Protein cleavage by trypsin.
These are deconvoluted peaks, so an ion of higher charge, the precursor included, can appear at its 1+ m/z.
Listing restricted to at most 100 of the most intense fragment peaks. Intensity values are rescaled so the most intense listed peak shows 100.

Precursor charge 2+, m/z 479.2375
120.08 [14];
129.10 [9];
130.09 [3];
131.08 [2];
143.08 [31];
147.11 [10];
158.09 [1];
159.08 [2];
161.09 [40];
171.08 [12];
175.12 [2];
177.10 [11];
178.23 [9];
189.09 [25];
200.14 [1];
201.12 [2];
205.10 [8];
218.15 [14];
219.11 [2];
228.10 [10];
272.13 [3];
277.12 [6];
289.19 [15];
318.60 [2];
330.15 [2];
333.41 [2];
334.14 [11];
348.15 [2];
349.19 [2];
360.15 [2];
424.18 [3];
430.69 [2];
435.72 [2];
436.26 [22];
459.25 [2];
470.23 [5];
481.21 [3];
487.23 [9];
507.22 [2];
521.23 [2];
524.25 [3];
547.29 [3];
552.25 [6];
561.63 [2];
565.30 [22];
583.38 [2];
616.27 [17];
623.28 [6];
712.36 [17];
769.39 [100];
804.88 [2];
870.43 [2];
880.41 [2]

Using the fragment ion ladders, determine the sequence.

Neutral precursor mass: 956.460 Da, from m/z 479.2375 at charge 2+.

y ladder, read from the C-terminal end, beginning with water plus a proton (19.018):
y1 147.11: +128.09 = K
y2 218.15: +71.04 = A
y3 289.19: +71.04 = A
y4 436.26: +147.07 = F
y5 565.30: +129.04 = E
y6 712.36: +147.06 = F
y7 769.39: +57.03 = G
y8 870.43: +101.04 = T
Gap from the last y ion to MH+: 87.04 = S

So the match is STGFEFAAK, and its mass works out to 956.460 Da.

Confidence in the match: 0.99
Peak identities:
F immonium: 120.08
y1-H2O: 129.10
y1-NH3: 130.09
int. TG-CO: 131.08
int. AA: 143.08
y1: 147.11
int. TG: 159.08
a2: 161.09
b2-H2O: 171.08
int. GF-CO: 177.10
b2: 189.09
y2-H2O: 200.14
y2-NH3: 201.12
int. GF: 205.10
y2: 218.15
int. FA: 219.11
b3-H2O: 228.10
int. FE: 277.12
y3: 289.19
int. EFA-H2O: 330.15
int. GFE: 334.14
int. EFA: 348.15
int. FEF: 424.18
y8^2: 435.72
y4: 436.26
prec-H2O^2: 470.23
int. GFEF: 481.21
y5-H2O: 547.29
y5: 565.30
y6: 712.36
y7: 769.39
y8: 870.43